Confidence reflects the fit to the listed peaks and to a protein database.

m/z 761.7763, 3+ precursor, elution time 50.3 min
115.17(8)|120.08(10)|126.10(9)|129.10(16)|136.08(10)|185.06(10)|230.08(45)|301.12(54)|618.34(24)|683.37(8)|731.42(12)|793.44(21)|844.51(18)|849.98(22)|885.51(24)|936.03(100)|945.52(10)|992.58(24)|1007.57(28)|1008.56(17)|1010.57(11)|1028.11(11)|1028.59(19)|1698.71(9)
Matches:
1. VNNLEIPLVGNIYILPFGAAR - probable
Modified residues: none; Chemical formula: C107H171N27O28; Precursor mass error: +12.4 ppm; Taxon: Acididesulfobacillus acetoxydans; Neutral mass: 2282.307 Da
Assigned peaks:
115.17(8) = ?|120.08(10) = imm(F)|126.10(9) = ?|129.10(16) = ?|136.08(10) = imm(Y)|185.06(10) = ?|230.08(45) = ?|301.12(54) = ?|618.34(24) = y6|683.37(8) = b6|731.42(12) = y7|793.44(21) = ?|844.51(18) = y8|849.98(22) = ?|885.51(24) = ?|936.03(100) = ?|945.52(10) = ?|992.58(24) = b9|1007.57(28) = y9|1008.56(17) = ?|1010.57(11) = ?|1028.11(11) = ?|1028.59(19) = ?|1698.71(9) = ?

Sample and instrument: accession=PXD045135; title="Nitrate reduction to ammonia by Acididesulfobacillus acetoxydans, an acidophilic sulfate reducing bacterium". Sample origin: Acididesulfobacillus acetoxydans. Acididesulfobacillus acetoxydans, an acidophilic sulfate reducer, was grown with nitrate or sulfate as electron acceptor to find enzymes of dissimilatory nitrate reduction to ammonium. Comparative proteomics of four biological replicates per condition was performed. Sample details: strain: DSM 29876; material: cells; medium: anoxic basal medium with glycerol and yeast extract; time: mid-exponential phase; treatment: nitrate as electron acceptor (20 mM nitrate). Enzyme used for proteolysis: trypsin. Run on Orbitrap Exploris 480, fragmented with HCD.